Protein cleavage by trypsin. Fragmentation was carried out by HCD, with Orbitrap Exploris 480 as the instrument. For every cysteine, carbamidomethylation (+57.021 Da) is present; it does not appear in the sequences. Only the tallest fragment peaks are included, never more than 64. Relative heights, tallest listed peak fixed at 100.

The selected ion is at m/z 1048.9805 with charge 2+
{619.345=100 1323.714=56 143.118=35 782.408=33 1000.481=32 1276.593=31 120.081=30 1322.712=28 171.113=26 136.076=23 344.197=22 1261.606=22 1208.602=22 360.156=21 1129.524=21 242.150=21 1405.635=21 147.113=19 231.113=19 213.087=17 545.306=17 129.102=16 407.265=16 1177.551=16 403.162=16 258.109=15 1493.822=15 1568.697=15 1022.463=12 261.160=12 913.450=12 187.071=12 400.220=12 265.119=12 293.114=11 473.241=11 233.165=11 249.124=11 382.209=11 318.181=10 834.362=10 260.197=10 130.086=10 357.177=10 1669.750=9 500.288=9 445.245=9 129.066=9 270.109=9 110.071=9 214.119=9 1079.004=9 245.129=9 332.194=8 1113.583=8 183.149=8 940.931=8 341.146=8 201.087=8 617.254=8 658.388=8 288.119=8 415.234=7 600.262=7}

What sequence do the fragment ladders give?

Precursor m/z 1048.9805 at 2+ works out to 2095.946 Da neutral mass.

Starting from water plus a proton (19.018), the y series reads from the C-terminus:
y1 147.113: +128.095 = K
y2 260.197: +113.084 = L/I
y3 407.265: +147.068 = F
y5 619.345: +212.080 = a gap, perhaps D + P
y6 782.408: +163.063 = Y
y7 913.450: +131.042 = M
y8 1000.481: +87.031 = S
y9 1129.524: +129.043 = E
y10 1276.593: +147.069 = F
y11 1405.635: +129.042 = E
y12 1568.697: +163.062 = Y
y13 1669.750: +101.053 = T
Remainder from the last y ion to MH+: 427.20 = a stretch that the mass alone does not identify

b series, N-terminal end first, starting from the mass of a proton (1.007):
b2 171.113: +170.106 = a gap, perhaps A + V, or G + L/I
b3 242.150: +71.037 = A

The complement of y 1669.750 lies 186.06 from b 242.150: a gap, perhaps W, or A + D, or E + G

From these steps alone: <170.106>A<186.06>TYEFESMY<212.080>FLK. Read L as L or I.

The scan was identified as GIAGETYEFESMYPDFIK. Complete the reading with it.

170.106 Da is GI, whose residues add up to 170.106.
186.06 Da is GE, whose residues add up to 186.064.
212.080 Da is PD, whose residues add up to 212.080.
Calculated mass 2095.945 Da; observed 2095.946 Da.

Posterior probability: 99%
Assignments:
immonium F 120.081
int(AG) 129.066
y1-H2O 129.102
y1-NH3 130.086
immonium Y 136.076
a2 143.118
y1 147.113
b2 171.113
int(GE) 187.071
int(PD) 213.087
int(FI-CO) 233.165
b3 242.150
int(AGE) 258.109
y2 260.197
int(FI) 261.160
int(TY) 265.119
int(GET-H2O) 270.109
int(GET) 288.119
int(YE) 293.114
int(PDF) 360.156
y3 407.265
int(PDFI) 473.241
y5 619.345
y6 782.408
y7 913.450
y8 1000.481
y9 1129.524
y10 1276.593
y11 1405.635
y12 1568.697
y13 1669.750